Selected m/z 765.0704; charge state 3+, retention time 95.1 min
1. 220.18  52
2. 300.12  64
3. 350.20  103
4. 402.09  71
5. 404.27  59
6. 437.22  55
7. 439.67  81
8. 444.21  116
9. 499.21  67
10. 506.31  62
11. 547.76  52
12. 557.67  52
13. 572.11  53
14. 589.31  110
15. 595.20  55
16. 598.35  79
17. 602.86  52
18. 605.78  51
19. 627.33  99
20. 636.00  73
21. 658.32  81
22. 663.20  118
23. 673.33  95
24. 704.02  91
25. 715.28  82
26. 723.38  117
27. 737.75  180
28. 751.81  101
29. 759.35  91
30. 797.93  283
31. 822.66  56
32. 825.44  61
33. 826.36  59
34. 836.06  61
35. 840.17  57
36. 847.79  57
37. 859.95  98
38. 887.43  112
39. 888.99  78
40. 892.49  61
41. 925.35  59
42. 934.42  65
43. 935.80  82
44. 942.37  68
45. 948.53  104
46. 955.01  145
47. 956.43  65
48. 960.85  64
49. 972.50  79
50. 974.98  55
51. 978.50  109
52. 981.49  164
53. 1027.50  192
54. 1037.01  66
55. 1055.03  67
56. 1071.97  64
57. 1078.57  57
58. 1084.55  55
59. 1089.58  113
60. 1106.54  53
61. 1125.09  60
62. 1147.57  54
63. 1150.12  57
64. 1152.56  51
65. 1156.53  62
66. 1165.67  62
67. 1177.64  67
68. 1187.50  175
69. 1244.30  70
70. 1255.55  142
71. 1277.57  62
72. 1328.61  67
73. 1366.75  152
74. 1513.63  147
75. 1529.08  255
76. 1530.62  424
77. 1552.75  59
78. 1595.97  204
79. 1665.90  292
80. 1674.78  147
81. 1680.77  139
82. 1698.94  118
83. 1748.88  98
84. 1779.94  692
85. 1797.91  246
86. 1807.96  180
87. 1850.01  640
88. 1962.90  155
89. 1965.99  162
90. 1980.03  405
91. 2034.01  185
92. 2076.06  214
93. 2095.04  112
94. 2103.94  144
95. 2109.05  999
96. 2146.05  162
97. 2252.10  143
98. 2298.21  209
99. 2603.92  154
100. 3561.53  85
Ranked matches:
1. ALEEANADLEVK[Carbamyl]IRDWHLK	very low
Peak annotations: 437.22 is internal WHL, 797.93 is y12^2, 1055.03 is y17^2, 1366.75 is y10, 1665.90 is y13, 1779.94 is y14, 1980.03 is y16, 2034.01 is b17, 2109.05 is y17

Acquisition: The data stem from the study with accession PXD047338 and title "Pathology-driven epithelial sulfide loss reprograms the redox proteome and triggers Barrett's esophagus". Sample source (organism): Homo sapiens. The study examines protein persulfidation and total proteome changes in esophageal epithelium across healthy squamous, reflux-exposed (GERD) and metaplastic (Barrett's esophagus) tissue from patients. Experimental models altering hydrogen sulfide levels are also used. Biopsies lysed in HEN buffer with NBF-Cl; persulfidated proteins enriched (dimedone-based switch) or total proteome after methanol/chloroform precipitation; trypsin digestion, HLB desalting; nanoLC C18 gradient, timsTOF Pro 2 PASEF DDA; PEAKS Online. Sample details: material: esophageal biopsy. Cleaved with trypsin. Measurements were performed with timsTOF Pro 2 as the instrument.